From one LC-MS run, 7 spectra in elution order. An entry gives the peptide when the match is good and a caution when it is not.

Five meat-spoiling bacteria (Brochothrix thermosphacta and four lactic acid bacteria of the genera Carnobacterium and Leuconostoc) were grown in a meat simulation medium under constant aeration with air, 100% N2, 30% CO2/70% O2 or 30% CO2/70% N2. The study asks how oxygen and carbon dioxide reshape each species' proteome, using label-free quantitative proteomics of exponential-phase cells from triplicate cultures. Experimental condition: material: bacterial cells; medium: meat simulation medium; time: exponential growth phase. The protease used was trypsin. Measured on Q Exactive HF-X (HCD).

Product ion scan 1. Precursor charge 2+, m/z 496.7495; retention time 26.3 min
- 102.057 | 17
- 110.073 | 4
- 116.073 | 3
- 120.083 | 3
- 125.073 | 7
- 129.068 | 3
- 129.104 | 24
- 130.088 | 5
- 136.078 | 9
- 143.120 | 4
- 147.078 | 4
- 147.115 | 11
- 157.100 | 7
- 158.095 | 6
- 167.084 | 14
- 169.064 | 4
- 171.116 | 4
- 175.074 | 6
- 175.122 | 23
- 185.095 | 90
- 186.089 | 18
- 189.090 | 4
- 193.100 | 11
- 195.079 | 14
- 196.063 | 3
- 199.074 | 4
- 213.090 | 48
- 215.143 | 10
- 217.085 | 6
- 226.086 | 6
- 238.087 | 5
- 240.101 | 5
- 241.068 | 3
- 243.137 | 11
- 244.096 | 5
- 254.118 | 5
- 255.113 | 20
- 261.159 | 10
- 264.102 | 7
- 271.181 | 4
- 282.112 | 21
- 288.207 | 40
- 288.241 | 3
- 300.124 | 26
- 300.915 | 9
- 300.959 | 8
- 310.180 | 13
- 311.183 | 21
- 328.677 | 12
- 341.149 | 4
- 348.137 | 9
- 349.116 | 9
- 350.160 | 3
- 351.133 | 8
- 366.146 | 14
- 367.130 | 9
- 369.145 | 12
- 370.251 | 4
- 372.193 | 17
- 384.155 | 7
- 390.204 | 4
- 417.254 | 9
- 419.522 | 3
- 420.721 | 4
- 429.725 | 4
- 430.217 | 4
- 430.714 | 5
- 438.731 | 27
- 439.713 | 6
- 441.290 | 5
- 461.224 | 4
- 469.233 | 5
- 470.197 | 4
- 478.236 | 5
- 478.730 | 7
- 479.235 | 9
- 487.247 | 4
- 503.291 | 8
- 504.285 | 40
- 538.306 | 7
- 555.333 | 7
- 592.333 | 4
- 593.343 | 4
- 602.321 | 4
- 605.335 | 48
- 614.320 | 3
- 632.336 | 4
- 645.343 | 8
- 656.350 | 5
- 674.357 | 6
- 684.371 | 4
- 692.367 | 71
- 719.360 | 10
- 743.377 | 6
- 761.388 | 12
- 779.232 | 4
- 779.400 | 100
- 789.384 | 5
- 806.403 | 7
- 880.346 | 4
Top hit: DPSSTSEIR isolated at M+1
Estimated probability: 99%
Share of listed intensity explained: 58%; Bond coverage: 8 of 8; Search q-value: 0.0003
Peak labels: 175.122 y_1, 288.207 y_2, 417.254 y_3, 504.285 y_4, 605.335 y_5, 692.367 y_6, 779.400 y_7, 390.204 y_7++, 438.731 y_8++, 213.090 b_2, 300.124 b_3, 158.095 y_1-NH3, 271.181 y_2-NH3, 674.357 y_6-H2O, 761.388 y_7-H2O, 429.725 y_8-H2O++, 430.217 y_8-NH3++, 195.079 b_2-H2O, 282.112 b_3-H2O, 369.145 b_4-H2O, 470.197 b_5-H2O, 185.095 a_2, 147.078 int. SS-CO, 175.074 int. SS, 189.090 int. ST, 199.074 int. SE-H2O, 215.143 int. EI-CO, 217.085 int. SE, 243.137 int. EI, 102.057 imm E, 430.714 y_8-NH3++ isotope

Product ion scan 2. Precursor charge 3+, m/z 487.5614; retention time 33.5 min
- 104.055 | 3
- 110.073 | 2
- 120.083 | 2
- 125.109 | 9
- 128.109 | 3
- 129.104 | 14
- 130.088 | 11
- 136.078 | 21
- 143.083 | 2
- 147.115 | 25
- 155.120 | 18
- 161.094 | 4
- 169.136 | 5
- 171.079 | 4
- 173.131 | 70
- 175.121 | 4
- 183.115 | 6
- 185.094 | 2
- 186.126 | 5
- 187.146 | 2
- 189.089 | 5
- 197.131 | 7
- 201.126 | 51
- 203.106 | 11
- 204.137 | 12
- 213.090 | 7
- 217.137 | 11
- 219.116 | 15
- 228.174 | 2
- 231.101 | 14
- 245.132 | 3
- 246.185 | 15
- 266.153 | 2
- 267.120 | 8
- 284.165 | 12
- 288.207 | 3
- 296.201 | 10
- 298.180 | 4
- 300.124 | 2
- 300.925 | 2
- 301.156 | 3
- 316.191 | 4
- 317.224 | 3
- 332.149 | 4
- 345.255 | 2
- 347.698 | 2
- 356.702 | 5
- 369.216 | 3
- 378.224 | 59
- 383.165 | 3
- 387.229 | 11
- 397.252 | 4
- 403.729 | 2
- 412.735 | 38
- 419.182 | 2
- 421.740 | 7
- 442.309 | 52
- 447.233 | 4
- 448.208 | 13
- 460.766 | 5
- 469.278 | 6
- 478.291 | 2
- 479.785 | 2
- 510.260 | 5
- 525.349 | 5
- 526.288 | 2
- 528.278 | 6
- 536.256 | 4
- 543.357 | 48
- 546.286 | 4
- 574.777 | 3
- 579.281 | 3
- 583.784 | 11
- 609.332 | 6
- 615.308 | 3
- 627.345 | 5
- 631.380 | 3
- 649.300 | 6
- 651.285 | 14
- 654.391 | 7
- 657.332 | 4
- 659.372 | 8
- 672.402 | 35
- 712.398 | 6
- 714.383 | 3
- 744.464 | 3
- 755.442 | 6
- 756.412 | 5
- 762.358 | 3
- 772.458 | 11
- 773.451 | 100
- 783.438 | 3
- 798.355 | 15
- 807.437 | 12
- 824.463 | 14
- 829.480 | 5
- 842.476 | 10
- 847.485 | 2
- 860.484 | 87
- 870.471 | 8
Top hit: YMGTDHVENID(-18.01)GK
Estimated probability: 35%
Competing matches: other - 65%
Peak labels: 147.115 y_1, 204.137 y_2, 301.156 y_3, 528.278 y_5, 657.332 y_6, 447.233 y_8++, 583.784 y_11++, 649.300 y_12++, 129.104 y_1-H2O, 130.088 y_1-NH3, 186.126 y_2-H2O, 574.777 y_11-H2O++, 267.120 a_2, 104.055 imm M, 110.073 imm H, 136.078 imm Y

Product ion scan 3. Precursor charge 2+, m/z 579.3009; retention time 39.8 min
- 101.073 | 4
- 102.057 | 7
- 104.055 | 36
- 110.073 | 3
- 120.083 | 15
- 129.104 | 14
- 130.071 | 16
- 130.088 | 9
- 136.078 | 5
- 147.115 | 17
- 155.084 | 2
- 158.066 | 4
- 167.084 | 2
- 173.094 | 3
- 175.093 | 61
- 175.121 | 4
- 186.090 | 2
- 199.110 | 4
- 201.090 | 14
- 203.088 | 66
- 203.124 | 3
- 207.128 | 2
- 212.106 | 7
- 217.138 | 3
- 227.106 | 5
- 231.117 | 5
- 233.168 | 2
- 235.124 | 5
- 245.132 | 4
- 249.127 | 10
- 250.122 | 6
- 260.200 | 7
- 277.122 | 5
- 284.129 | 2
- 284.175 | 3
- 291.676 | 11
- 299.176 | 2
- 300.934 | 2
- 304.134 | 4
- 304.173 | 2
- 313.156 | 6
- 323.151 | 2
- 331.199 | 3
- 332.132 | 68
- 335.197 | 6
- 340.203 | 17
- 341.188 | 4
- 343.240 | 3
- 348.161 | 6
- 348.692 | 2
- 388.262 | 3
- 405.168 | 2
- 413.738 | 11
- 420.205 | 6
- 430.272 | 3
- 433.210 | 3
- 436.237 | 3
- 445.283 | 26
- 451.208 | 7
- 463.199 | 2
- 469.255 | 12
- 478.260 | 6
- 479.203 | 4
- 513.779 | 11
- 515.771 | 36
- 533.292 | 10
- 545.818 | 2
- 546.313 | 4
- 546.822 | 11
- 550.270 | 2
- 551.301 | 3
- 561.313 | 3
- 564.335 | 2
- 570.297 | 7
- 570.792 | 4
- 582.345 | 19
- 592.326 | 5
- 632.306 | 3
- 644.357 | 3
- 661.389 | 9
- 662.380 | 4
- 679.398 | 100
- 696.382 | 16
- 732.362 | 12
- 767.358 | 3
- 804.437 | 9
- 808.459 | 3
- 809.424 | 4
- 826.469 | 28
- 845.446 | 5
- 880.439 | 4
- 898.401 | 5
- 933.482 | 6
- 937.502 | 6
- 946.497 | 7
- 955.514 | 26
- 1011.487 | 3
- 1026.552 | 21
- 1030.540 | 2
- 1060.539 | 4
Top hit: MAEFPHGQLK
Estimated probability: 99%
Share of listed intensity explained: 72%; Bond coverage: 9 of 9; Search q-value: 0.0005
Peak labels: 147.115 y_1, 260.200 y_2, 388.262 y_3, 445.283 y_4, 582.345 y_5, 291.676 y_5++, 679.398 y_6, 340.203 y_6++, 826.469 y_7, 413.738 y_7++, 955.514 y_8, 478.260 y_8++, 1026.552 y_9, 513.779 y_9++, 203.088 b_2, 332.132 b_3, 479.203 b_4, 898.401 b_8, 1011.487 b_9, 129.104 y_1-H2O, 130.088 y_1-NH3, 937.502 y_8-H2O, 469.255 y_8-H2O++, 348.161 b_6-H2O++, 175.093 a_2, 304.134 a_3, 451.208 a_4, 570.297 precursor-H2O++, 570.792 precursor-NH3++, 173.094 int. AE-CO, 186.090 int. GQ, 201.090 int. AE, 207.128 int. PH-CO, 217.138 int. FP-CO, 235.124 int. PH, 245.132 int. FP, 249.127 int. EF-CO, 277.122 int. EF, 299.176 int. GQL, 323.151 int. HGQ, 420.205 int. PHGQ, 436.237 int. HGQL, 533.292 int. PHGQL, 101.073 imm Q, 102.057 imm E, 104.055 imm M, 110.073 imm H, 120.083 imm F

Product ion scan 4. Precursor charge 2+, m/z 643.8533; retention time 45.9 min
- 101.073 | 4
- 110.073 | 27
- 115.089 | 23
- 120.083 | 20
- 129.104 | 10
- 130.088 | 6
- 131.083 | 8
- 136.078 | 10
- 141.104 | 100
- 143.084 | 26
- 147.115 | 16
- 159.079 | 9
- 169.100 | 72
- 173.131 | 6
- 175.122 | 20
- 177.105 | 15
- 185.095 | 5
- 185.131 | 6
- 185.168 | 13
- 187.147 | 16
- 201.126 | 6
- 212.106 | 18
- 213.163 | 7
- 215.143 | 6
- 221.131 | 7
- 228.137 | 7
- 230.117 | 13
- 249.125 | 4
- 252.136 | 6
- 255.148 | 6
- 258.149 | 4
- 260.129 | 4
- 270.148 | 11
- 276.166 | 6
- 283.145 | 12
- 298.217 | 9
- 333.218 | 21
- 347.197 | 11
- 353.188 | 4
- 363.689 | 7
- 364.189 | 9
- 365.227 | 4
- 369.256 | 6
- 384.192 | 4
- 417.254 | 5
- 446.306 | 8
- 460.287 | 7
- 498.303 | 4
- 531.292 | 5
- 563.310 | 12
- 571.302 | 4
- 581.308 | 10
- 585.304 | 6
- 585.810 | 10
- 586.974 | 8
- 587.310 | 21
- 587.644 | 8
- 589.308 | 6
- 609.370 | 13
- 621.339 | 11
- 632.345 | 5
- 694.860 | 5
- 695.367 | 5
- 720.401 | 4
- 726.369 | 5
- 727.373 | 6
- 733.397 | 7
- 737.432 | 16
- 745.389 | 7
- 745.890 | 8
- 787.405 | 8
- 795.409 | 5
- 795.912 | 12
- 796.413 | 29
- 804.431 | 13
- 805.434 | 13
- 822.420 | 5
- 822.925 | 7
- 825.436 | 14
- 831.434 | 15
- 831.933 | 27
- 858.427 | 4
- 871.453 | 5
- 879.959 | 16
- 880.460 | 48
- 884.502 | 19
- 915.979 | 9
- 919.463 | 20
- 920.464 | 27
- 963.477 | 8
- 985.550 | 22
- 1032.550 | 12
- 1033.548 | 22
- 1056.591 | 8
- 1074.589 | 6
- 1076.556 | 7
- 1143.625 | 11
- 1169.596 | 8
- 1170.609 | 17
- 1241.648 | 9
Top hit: AASATFQYISVK isolated at M+1
Estimated probability: 99%
Share of listed intensity explained: 24%; Bond coverage: 9 of 11; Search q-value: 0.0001
Peak labels: 147.115 y_1, 333.218 y_3, 446.306 y_4, 609.370 y_5, 737.432 y_6, 884.502 y_7, 985.550 y_8, 1056.591 y_9, 1143.625 y_10, 143.084 b_2, 230.117 b_3, 129.104 y_1-H2O, 130.088 y_1-NH3, 720.401 y_6-NH3, 563.310 y_10-H2O++, 212.106 b_3-H2O, 283.145 b_4-H2O, 384.192 b_5-H2O, 115.089 a_2, 260.129 int. SAT, 101.073 imm Q, 120.083 imm F, 136.078 imm Y

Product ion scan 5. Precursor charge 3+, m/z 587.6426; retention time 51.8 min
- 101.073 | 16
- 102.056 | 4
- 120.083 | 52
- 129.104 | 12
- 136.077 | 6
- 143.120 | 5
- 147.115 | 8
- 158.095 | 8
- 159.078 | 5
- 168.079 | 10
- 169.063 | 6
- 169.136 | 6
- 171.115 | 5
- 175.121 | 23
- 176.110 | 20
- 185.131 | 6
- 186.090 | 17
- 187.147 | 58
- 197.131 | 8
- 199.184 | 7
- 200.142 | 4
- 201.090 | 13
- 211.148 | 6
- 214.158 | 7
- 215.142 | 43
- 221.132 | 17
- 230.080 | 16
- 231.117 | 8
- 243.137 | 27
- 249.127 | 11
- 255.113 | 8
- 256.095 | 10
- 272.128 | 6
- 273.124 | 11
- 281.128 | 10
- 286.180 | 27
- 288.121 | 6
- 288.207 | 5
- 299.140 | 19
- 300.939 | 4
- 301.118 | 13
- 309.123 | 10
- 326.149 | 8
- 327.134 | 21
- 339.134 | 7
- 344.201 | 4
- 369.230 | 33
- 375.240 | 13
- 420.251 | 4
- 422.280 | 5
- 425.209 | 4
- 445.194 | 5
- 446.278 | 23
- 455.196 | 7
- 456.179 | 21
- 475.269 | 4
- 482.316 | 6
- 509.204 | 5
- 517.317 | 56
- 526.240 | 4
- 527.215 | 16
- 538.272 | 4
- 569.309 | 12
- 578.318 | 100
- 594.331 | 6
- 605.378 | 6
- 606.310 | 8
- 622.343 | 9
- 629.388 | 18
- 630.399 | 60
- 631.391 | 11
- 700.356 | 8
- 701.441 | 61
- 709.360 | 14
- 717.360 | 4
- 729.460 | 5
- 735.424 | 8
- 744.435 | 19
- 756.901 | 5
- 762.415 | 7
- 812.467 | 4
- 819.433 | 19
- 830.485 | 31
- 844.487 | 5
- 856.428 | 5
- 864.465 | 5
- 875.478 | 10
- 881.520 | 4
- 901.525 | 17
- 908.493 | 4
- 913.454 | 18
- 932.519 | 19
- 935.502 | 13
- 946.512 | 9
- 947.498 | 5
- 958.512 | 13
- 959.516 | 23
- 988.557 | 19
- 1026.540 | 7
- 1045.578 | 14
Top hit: FTLTGSQLGFN(+0.98)GDFKK
Estimated probability: 90%
Share of listed intensity explained: 14%; Bond coverage: 9 of 15; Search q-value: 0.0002
Peak labels: 147.115 y_1, 422.280 y_3, 594.331 y_5, 709.360 y_6, 856.428 y_7, 913.454 y_8, 1026.540 y_9, 700.356 y_13++, 756.901 y_14++, 249.127 b_2, 129.104 y_1-H2O, 231.117 b_2-H2O, 344.201 b_3-H2O, 717.360 b_7-H2O, 221.132 a_2, 101.073 imm Q, 120.083 imm F

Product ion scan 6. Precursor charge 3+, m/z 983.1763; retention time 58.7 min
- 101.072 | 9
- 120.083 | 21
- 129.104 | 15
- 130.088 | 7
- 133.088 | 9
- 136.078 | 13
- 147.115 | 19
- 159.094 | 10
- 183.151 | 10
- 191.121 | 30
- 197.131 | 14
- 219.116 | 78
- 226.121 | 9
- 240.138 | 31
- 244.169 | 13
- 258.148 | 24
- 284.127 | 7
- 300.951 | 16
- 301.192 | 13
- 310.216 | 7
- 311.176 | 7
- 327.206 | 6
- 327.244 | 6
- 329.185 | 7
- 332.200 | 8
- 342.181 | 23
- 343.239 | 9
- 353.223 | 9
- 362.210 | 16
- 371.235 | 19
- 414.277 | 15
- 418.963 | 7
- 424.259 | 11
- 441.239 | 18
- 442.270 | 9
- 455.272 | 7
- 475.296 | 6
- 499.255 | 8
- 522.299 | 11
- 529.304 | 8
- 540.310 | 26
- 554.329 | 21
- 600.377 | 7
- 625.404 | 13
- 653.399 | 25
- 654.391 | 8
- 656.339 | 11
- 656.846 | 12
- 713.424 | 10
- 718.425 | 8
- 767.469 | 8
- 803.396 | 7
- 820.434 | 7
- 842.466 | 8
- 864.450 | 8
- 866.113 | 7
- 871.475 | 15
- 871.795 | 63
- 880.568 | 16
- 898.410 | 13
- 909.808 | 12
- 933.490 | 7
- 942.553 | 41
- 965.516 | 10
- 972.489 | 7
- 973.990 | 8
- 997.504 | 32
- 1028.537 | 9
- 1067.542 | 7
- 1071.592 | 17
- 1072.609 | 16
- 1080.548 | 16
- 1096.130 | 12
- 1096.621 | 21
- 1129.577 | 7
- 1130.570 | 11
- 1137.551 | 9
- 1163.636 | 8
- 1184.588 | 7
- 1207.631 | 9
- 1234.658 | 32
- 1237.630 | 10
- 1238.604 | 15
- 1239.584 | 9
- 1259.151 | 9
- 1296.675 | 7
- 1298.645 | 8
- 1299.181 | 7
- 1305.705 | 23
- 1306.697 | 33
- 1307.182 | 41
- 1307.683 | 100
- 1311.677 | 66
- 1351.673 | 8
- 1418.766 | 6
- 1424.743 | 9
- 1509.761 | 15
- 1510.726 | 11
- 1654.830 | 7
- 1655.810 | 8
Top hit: GSVGSSFVATMTGITEVNPLPPHYVC(+57.02)PK isolated at M+2
Estimated probability: 60%
Competing matches: other - 40%
Peak labels: 147.115 y_1, 244.169 y_2, 803.396 y_6, 997.504 y_8, 499.255 y_8++, 1207.631 y_10, 1351.673 b_26++, 129.104 y_1-H2O, 130.088 y_1-NH3, 226.121 b_3-H2O, 120.083 imm F, 136.078 imm Y

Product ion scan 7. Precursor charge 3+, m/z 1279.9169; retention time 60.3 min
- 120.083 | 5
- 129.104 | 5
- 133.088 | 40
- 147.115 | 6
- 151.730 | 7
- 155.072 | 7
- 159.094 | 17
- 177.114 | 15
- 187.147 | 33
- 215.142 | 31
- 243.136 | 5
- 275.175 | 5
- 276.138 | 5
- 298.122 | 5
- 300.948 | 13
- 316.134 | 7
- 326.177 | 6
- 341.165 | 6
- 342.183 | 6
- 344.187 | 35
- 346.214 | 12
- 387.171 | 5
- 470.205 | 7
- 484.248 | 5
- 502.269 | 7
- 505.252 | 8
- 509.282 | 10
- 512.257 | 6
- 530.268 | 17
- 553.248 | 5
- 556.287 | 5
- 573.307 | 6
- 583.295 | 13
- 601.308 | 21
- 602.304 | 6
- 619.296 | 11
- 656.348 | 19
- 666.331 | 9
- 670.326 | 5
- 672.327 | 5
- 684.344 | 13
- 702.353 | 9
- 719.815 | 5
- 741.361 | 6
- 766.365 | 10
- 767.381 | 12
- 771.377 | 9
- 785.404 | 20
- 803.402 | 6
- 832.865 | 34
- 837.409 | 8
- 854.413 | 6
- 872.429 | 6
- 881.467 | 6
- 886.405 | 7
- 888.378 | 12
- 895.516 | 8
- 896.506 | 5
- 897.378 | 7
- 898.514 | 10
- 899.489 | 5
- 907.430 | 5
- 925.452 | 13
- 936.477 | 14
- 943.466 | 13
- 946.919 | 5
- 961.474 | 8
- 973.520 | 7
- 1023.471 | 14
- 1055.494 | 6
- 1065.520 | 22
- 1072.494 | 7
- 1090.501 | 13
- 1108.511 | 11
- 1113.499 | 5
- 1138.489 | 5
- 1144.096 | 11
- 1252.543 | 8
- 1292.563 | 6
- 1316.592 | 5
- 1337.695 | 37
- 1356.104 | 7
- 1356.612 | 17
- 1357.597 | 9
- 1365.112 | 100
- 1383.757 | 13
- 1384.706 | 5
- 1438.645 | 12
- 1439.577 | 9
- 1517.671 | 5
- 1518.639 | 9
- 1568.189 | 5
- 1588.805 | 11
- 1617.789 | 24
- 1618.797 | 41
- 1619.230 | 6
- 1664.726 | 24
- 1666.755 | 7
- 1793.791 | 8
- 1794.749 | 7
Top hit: TLEWATTSAM(+15.99)PPFYNFAVEPEWNDHDDFYAQK isolated at M+1
Estimated probability: 99%
Share of listed intensity explained: 59%; Bond coverage: 23 of 31; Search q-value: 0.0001
Peak labels: 147.115 y_1, 275.175 y_2, 346.214 y_3, 509.282 y_4, 656.348 y_5, 771.377 y_6, 886.405 y_7, 1023.471 y_8, 1138.489 y_9, 1252.543 y_10, 719.815 y_11++, 1664.726 y_13, 832.865 y_13++, 897.378 y_14++, 946.919 y_15++, 1316.592 y_21++, 1365.112 y_22++, 1438.645 y_23++, 1517.671 y_25++, 1568.189 y_26++, 215.142 b_2, 344.187 b_3, 530.268 b_4, 601.308 b_5, 702.353 b_6, 803.402 b_7, 961.474 b_9, 1108.511 b_10, 129.104 y_1-H2O, 888.378 y_14-H2O++, 1356.104 y_22-H2O++, 1356.612 y_22-NH3++, 326.177 b_3-H2O, 512.257 b_4-H2O, 583.295 b_5-H2O, 684.344 b_6-H2O, 785.404 b_7-H2O, 872.429 b_8-H2O, 943.466 b_9-H2O, 1090.501 b_10-H2O, 187.147 a_2, 502.269 a_4, 573.307 a_5, 243.136 int. LE, 298.122 int. EW-H2O, 316.134 int. EW, 342.183 int. PPF, 387.171 int. EWA, 505.252 int. PPFY, 619.296 int. PPFYN, 766.365 int. PPFYNF, 120.083 imm F, 159.094 imm W